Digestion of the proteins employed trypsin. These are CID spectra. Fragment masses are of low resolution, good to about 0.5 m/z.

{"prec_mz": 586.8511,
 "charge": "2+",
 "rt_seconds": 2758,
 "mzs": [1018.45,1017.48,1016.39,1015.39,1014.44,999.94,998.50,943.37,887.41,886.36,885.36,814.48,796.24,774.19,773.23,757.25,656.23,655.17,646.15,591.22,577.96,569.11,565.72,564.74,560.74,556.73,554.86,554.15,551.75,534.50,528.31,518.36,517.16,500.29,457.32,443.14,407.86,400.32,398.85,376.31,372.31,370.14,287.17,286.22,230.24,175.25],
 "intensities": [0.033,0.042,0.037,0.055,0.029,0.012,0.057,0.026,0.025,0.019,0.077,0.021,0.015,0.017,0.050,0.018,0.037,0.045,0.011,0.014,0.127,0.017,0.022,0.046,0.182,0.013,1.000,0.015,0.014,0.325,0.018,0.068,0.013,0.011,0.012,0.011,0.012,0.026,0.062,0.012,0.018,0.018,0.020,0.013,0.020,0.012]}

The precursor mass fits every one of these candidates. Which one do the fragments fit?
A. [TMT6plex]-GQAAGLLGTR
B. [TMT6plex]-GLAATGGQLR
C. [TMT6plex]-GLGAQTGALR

C. The b and y ion matches total 4 for A, 8 for B and 12 for C.

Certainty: very high
Peak labels: b1 (287.17), b2 (400.32), precursor-H2O++ (577.96), y8 (773.23), y8 isotope (774.19), b7 (814.48), b8 (885.36), b8 isotope (886.36), b9 (998.50)